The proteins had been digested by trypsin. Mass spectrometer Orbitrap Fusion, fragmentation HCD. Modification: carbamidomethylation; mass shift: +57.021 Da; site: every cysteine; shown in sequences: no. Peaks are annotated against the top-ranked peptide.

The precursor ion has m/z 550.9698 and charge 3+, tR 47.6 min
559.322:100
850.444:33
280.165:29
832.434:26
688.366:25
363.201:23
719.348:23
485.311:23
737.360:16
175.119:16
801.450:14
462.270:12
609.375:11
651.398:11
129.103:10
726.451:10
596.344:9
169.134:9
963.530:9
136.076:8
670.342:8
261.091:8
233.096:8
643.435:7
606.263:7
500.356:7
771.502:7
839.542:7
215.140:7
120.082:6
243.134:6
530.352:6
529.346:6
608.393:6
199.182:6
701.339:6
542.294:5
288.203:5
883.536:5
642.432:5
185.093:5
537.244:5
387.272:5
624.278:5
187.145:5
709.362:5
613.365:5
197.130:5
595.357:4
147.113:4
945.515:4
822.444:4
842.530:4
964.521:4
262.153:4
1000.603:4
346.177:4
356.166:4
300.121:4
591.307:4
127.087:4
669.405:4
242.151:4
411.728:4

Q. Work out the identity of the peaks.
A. y1 +R at 175.119 | y2 +S at 262.153 | y3 +T at 363.201 | y4 +V at 462.270 | y5 +P at 559.322 | y5 2+ at 280.165 | y6 +E at 688.366 | y7 +I at 801.450 | b5 at 537.244 | b6 +S at 624.278 | b7 +L at 737.360 | b8 +I at 850.444 | b9 +I at 963.530 | y3-NH3 at 346.177 | y5-NH3 at 542.294 | b6-H2O at 606.263 | b7-H2O at 719.348 | b8-H2O at 832.434 | b9-H2O at 945.515 | a7 at 709.362 | internal-PV-CO at 169.134 | internal-PV at 197.130 | internal-IE-CO at 215.140 | internal-IE at 243.134

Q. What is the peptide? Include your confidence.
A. ENGVHSLIIEPVTSR (near certain)

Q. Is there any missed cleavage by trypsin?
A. No, none.